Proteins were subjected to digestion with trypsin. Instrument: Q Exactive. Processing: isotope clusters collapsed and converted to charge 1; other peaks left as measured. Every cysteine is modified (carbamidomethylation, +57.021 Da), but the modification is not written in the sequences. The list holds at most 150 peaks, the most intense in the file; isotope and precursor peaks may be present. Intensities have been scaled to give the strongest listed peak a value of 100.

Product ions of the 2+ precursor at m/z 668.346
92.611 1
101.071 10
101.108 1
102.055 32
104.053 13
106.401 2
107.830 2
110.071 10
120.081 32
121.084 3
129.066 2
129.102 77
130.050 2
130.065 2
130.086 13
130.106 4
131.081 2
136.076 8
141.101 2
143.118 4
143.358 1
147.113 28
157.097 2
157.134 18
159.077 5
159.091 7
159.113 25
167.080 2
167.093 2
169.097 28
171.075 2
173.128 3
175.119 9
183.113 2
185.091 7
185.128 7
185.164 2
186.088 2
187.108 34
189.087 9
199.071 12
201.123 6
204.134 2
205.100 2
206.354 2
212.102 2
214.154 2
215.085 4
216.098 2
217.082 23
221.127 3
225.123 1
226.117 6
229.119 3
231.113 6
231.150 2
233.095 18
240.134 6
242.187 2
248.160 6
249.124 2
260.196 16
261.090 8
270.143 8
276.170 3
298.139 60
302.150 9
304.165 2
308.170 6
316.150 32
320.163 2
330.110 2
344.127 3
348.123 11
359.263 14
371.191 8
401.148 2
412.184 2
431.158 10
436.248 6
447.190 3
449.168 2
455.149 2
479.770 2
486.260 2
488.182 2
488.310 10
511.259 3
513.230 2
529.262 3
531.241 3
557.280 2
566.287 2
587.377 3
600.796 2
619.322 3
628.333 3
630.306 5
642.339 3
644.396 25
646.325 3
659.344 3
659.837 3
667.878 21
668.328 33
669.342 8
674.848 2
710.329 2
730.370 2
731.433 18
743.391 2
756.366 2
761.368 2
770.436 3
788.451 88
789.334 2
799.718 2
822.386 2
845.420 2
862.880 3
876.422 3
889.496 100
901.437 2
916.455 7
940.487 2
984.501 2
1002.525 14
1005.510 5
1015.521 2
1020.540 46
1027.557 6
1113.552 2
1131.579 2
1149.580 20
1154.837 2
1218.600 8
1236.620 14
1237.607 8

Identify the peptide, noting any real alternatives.
VSEMTGSGVEVLK (99%)

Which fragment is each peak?
y1 147.113
y2 260.196
y3 359.263
y4 488.310
y5 587.377
y6 644.396
y7 731.433
y8 788.451
y9 889.496
y10 1020.540
y11 1149.580
y12 1236.620
b2 187.108
b3 316.150
b4 447.190
y1-18 129.102
y1-17 130.086
y2-18 242.187
y8-18 770.436
y9-18^2 436.248
y10-18 1002.525
y11-18 1131.579
y11-18^2 566.287
y12-18 1218.600
b2-18 169.097
b3-18 298.139
a2 159.113
precursor-18^2 659.344
precursor-17^2 659.837
int(TG-28) 131.081
int(GV) 157.097
int(TG) 159.077
int(SE-28) 189.087
int(SE-18) 199.071
int(VE-28) 201.123
int(MT-28) 205.100
int(MT-18) 215.085
int(SE) 217.082
int(VE) 229.119
int(MT) 233.095
int(EM) 261.090
int(SEM-18) 330.110
int(SEM) 348.123
int(SEMT) 449.168
imm. K 101.108
imm. E 102.055
imm. M 104.053

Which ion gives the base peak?
The signal at m/z 889.496 is annotated y9: the last 9 residues (TGSGVEVLK), charge 1+.

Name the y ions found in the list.
y1, y2, y3, y4, y5, y6, y7, y8, y9, y10, y11 and y12.

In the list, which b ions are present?
b2, b3 and b4.

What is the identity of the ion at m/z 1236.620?
The peak at m/z 1236.620 belongs to y12, i.e. the last 12 residues (SEMTGSGVEVLK), charge 1+.